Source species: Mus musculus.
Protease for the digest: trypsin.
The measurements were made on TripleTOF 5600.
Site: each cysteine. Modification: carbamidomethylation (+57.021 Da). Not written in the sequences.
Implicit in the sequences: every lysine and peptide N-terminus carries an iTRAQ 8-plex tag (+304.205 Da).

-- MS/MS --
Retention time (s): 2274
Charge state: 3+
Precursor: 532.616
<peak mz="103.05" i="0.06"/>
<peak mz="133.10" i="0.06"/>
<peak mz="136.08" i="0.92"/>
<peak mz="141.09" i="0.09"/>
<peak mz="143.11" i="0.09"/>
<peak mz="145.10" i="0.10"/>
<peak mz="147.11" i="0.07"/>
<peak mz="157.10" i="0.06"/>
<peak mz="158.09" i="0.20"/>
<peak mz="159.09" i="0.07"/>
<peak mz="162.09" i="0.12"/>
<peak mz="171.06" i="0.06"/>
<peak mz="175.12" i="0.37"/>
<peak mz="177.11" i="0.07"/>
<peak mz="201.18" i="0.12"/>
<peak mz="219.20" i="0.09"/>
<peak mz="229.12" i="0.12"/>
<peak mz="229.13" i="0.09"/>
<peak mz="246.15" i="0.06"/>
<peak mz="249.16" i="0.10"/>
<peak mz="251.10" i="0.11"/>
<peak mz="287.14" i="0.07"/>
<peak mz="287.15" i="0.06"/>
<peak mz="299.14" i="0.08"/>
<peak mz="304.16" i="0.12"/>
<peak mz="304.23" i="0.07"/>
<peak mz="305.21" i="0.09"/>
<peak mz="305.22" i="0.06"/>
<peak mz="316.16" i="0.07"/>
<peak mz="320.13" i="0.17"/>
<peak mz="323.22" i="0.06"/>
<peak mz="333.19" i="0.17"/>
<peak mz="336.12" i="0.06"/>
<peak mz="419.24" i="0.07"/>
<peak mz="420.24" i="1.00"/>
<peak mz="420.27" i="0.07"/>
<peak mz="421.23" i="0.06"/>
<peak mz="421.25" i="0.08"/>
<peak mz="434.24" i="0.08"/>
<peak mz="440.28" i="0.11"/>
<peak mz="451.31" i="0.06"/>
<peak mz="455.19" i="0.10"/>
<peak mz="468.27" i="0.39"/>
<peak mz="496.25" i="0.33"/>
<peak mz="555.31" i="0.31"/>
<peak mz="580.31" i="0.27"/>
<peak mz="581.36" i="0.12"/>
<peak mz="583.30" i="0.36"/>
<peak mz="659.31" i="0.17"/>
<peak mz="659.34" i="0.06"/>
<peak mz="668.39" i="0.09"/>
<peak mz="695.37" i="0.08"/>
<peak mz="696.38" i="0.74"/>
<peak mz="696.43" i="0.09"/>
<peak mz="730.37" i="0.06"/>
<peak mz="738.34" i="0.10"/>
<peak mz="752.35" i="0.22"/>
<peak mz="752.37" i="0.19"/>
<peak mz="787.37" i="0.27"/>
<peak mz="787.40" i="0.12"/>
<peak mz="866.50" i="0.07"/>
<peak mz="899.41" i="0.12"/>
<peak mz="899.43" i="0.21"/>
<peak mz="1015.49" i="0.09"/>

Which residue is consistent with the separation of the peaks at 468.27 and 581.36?
Measured gap 113.09 versus residue mass 113.08: a match to leucine or isoleucine (L/I).

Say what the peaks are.
175.12 y1+ +R
246.15 y2+ +A
333.19 y3+ +S
496.25 y4+ +Y
659.31 y5+ +Y
787.37 y7+ +GA
1015.49 y9+ +DL
468.27 b1+ +Y
581.36 b2+ +L
696.38 b3+ +D
866.50 b5+ +LG
158.09 y1-NH3+
229.13 y2-NH3+
316.16 y3-NH3+
440.28 a1+
668.39 a3+
229.12 int. LD
251.10 int. YS
455.19 int. GAYY
136.08 imm(Y)
305.21 tag ion

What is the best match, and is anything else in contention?
YLDLGAYYSAR - 99%

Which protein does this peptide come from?
NADH dehydrogenase [ubiquinone] 1 beta subcomplex subunit 10 (Ndufb10, Q9DCS9), residues 143 to 153.

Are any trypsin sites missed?
Missed cleavages: none.

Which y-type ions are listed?
y1, y2, y3, y4, y5, y7 and y9.